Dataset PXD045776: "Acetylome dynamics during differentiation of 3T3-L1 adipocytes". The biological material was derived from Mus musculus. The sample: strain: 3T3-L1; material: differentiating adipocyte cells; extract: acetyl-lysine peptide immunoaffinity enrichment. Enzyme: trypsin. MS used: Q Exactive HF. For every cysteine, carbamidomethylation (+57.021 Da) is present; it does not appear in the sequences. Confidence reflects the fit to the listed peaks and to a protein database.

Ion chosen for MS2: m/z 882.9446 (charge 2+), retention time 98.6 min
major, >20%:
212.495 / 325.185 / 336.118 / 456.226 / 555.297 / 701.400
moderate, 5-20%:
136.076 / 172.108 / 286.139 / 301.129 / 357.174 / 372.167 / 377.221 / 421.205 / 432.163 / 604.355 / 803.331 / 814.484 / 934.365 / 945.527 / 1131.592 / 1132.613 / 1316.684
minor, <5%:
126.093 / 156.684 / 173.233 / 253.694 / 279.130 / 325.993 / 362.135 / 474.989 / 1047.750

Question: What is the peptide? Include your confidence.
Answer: YGDLANWMIPGK(+42.01)MVK 98%

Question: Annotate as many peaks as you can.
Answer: 126.09 [K(ac)-NH3 immonium], 136.08 [Y immonium], 286.14 [internal-GDL], 301.13 [internal-NW], 325.19 [internal-PGK(+42.01)], 336.12 [b3], 357.17 [internal-GDLA], 372.17 [internal-ANW], 377.22 [y3], 456.23 [internal-PGK(+42.01)M], 555.30 [internal-PGK(+42.01)MV], 701.40 [y6], 803.33 [b7-NH3], 814.48 [y7], 945.53 [y8], 1316.68 [y11]

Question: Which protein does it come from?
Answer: Succinyl-CoA:3-ketoacid coenzyme A transferase 1, mitochondrial (Oxct1, Q9D0K2), residues 407 to 421.

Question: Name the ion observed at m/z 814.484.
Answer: m/z: 814.484 | Ion: y7 | Description: the last 7 residues (IPGKMVK), charge 1+

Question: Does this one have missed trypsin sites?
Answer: None were missed.